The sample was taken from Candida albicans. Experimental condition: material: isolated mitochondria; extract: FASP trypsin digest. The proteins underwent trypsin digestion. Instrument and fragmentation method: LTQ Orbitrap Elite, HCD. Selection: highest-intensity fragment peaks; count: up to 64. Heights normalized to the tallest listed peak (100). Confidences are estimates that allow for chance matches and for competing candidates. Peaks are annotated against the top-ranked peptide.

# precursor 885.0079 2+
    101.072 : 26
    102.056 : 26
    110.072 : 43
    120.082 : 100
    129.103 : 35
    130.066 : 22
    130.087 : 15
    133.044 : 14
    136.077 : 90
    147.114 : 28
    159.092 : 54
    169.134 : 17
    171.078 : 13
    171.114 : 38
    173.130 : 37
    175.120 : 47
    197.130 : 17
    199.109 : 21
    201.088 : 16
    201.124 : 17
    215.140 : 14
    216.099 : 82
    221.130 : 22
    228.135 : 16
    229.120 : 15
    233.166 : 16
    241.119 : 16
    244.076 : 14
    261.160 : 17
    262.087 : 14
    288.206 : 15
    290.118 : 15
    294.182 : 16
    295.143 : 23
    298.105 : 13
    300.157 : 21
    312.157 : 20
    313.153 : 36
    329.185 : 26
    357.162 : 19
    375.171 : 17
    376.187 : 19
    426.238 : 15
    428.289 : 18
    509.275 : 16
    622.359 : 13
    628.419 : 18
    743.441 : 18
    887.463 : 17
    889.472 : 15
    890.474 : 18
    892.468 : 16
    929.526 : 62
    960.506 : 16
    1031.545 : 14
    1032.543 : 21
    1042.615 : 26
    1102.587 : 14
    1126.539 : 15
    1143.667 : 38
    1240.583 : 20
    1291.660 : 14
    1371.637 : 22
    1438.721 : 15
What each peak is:
* 175.120 = y(1)
* 628.419 = y(6)
* 743.441 = y(7)
* 929.526 = y(8)
* 1042.615 = y(9)
* 1143.667 = y(10)
* 201.124 = b(2)
* 173.130 = a(2)
* 295.143 = internal PTN-H2O
* 300.157 = internal DIA
* 313.153 = internal PTN
* 329.185 = internal TNL
* 426.238 = internal PTNL
* 159.092 = W immonium
Interpretation: TVPTNLTIWDIAGLVR
How sure: good, 90%
PTMs: none
Formula: C81H133N21O23
Matched intensity: 28%
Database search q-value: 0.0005
Precursor neutral mass: 1768.001 Da
Stretches of unproven order: T1-V2, P3-L6, I11-V15